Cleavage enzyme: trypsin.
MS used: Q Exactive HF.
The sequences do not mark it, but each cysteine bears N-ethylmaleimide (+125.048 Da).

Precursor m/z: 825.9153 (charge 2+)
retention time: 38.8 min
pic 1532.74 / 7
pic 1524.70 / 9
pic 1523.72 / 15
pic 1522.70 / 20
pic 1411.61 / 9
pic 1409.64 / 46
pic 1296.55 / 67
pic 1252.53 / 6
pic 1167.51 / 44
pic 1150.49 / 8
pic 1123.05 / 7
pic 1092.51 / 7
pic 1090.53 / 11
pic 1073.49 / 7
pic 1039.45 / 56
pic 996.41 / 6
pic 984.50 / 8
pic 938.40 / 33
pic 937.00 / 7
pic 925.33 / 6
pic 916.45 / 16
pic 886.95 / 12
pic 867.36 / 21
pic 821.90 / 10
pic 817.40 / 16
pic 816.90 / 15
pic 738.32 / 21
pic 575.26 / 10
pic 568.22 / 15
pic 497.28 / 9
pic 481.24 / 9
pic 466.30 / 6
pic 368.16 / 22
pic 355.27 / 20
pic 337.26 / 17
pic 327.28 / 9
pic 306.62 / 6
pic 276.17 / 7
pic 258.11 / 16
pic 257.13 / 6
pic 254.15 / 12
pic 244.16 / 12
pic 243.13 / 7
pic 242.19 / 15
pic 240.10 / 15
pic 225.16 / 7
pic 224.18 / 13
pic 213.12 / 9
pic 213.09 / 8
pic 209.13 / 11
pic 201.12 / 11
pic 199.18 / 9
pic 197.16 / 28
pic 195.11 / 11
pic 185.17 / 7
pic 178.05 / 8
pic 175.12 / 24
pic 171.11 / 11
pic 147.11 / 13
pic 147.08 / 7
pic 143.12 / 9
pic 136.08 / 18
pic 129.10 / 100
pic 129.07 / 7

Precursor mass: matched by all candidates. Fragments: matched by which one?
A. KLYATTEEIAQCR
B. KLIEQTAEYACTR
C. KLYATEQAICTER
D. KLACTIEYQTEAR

B, KLIEQTAEYACTR.

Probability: 99%
What each peak is:
ion	m/z
immonium Y	136.08
y(1)	175.12
b(2)-H2O	224.18
b(2)-NH3	225.16
int. EQ-H2O	240.10
b(2)	242.19
int. IE	243.13
int. EQ	258.11
y(2)	276.17
a(3)	327.28
b(3)-H2O	337.26
b(3)	355.27
b(4)-H2O	466.30
y(4)	575.26
y(5)	738.32
parent-H2O^2+	816.90
parent-NH3^2+	817.40
y(6)	867.36
y(7)	938.40
y(8)	1039.45
y(9)-NH3	1150.49
y(9)	1167.51
y(10)	1296.55
y(11)	1409.64
y(12)	1522.70